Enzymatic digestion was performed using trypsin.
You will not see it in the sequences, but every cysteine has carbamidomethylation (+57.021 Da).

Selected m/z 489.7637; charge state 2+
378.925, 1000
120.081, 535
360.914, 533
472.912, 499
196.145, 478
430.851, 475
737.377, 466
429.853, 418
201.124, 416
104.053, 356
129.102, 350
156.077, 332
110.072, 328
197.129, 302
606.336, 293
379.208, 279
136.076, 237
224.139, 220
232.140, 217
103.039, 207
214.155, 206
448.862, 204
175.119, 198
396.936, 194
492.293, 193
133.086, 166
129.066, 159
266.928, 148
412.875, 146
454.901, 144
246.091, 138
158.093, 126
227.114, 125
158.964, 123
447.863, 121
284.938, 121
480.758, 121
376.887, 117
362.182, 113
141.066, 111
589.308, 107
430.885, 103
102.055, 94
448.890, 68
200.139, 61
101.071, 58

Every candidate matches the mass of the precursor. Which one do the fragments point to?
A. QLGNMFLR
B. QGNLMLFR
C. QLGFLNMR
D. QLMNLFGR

D = QLMNLFGR. b and y ions matched in the spectrum: 2 for A, 1 for B, 2 for C and 6 for D.

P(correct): 0.99
Annotated peaks: a1 = 101.071, M immonium = 104.053, F immonium = 120.081, y1-NH3 = 158.093, y1 = 175.119, a2 = 214.155, b2-H2O = 224.139, y2 = 232.140, y3-NH3 = 362.182, y3 = 379.208, prec-H2O^2 = 480.758, y4 = 492.293, y5-NH3 = 589.308, y5 = 606.336, y6 = 737.377